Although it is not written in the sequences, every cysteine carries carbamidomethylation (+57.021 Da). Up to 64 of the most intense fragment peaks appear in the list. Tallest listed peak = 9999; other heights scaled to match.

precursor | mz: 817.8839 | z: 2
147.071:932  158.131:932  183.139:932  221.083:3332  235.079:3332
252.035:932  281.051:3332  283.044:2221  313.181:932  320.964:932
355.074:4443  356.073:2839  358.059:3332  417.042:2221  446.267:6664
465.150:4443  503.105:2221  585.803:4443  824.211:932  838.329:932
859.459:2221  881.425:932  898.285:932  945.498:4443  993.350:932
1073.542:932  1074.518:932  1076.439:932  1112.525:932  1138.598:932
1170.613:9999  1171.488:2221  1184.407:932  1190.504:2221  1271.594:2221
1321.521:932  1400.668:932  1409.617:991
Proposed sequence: SM[Oxidation]ETPQSPSDIPTTK
Posterior probability: 90%
Modifications: oxidation on M2
Precursor mass error: +1.7 ppm
Explained intensity: 40%
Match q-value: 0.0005
Order not fixed by the main ion series: S1-M2, E3-T4, S7-D10, P12-K15
Labelled peaks: y4 = 446.267, y9 = 945.498, y10 = 1073.542, y11 = 1170.613, y11(2+) = 585.803, y13 = 1400.668, b2 = 235.079, b10 = 1076.439, b11-H2O = 1171.488

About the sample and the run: Conditions of this sample: organism: Schwanniomyces etchellsii; strain: CECT 11406; material: yeast cells. The digesting enzyme was trypsin. The spectra were recorded on TripleTOF 6600+.